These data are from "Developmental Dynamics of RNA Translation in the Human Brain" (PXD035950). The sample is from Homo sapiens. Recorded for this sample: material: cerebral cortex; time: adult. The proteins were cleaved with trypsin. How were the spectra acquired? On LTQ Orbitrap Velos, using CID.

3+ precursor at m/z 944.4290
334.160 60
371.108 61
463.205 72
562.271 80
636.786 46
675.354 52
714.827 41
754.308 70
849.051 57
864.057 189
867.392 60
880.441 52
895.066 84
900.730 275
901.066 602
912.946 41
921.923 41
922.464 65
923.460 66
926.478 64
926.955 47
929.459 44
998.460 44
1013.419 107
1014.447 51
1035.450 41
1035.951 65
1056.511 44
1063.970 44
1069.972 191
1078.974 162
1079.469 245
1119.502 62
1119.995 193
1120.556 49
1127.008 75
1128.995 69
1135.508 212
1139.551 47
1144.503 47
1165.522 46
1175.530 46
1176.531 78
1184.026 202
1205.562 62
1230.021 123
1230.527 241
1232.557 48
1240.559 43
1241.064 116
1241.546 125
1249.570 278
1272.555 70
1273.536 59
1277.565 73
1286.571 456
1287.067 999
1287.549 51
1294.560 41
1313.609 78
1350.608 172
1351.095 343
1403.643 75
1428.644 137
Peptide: FWEVISDEHGIDPTGTYHGDSDLQL (99%)
PTMs: none; Chemical formula: C126H179N31O44; Calculated mass: 2830.2722 Da; Share of listed intensity explained: 58%; Cleavages seen: 12 of 24; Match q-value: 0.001; Measured neutral mass: 2830.265 Da; Order not shown by the fragments: F1-W2, D7-I11, P13-T14, G15-D20, S21-D22
Fragment ions:
1205.562: y11
1403.643: y13
1035.450: y19++
1078.974: y20++
1135.508: y21++
1249.570: y23++
334.160: b2
463.205: b3
562.271: b4
675.354: b5
1313.609: b11
1428.644: b12
714.827: b12++
1128.995: b20++
1230.021: b22++
1286.571: b23++
1350.608: b24++
867.392: y8-NH3
1069.972: y20-H2O++
1127.008: y21-NH3++
1176.531: y22-NH3++
1240.559: y23-H2O++
1241.064: y23-NH3++
1119.995: b20-H2O++
1277.565: b23-H2O++
1035.951: y19++ 13C
1079.469: y20++ 13C
1230.527: b22++ 13C
1287.067: b23++ 13C